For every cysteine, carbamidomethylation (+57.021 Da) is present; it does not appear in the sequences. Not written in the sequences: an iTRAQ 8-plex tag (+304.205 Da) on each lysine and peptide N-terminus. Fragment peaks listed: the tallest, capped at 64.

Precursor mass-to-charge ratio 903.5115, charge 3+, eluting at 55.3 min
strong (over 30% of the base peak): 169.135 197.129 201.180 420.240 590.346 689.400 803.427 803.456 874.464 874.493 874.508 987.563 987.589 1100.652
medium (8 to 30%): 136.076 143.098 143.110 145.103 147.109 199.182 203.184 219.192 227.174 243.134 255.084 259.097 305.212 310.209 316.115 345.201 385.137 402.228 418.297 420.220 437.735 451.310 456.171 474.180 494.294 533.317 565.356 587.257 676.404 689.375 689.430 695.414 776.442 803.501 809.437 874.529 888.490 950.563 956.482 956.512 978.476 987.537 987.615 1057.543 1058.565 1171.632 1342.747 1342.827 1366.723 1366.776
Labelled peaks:
m/z 451.310: y(1)+ +K
m/z 565.356: y(2)+ +N
m/z 809.437: y(4)+ +DE
m/z 956.512: y(5)+ +F
m/z 1057.543: y(6)+ +T
m/z 1366.776: y(9)+ +PVL
m/z 420.240: b(1)+ +D
m/z 533.317: b(2)+ +L
m/z 590.346: b(3)+ +G
m/z 689.400: b(4)+ +V
m/z 803.456: b(5)+ +N
m/z 874.493: b(6)+ +A
m/z 987.589: b(7)+ +I
m/z 1100.652: b(8)+ +L
m/z 676.404: y(3)-H2O+
m/z 305.212: intact tag
First choice: DLGVNAILLEPVLTFDENK (prob. 0.99)
Elemental formula: C109[13C]14H202N28[15N]2O37; Theoretical neutral mass: 2707.5258 Da; Intensity explained: 38%; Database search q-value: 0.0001

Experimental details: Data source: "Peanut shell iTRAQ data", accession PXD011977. The sample was prepared from Arachis hypogaea. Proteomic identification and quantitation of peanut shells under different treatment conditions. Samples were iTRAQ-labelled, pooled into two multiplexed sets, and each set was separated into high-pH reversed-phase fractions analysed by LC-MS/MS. Conditions of this sample: run type: fraction series; material: shell; extract: high-pH reversed-phase peptide fraction; itraq channels: mixed treatment conditions. Proteins were cut into peptides with trypsin. Spectra were acquired on TripleTOF 5600.